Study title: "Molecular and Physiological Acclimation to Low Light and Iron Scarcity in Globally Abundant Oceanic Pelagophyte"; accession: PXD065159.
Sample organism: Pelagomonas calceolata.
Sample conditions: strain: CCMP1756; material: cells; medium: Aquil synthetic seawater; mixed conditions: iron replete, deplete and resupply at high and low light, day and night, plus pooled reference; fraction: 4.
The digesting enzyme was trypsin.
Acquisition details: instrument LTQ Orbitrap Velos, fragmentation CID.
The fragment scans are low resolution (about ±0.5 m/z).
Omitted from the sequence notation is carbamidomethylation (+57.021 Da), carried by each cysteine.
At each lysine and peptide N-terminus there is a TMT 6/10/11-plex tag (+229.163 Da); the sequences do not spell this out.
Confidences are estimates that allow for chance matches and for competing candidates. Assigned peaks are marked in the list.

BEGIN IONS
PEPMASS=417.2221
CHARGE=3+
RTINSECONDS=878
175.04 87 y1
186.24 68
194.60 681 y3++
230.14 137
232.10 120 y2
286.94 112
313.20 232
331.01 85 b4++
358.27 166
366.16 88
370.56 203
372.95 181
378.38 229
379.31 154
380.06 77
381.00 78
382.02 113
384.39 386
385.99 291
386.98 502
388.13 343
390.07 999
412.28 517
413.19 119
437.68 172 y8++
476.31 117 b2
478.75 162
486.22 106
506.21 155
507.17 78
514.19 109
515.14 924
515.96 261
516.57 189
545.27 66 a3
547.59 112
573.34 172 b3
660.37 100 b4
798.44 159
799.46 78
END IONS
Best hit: M[Oxidation]VPSSDRGR (0.99)
PTMs: oxidation on M1 | Molecular formula: C47[13C]4H89N16[15N]O17S | Precursor mass error: -0.2 ppm | Explained intensity: 18% | Bonds covered: 7 of 8 | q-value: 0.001 | Protein: Tr-type G domain-containing protein (PECAL_5P09360, A0A8J2X5M9) | Protein's organism: Pelagomonas calceolata | Measured neutral mass: 1248.644 Da | Residues the ladder does not order: S5-D6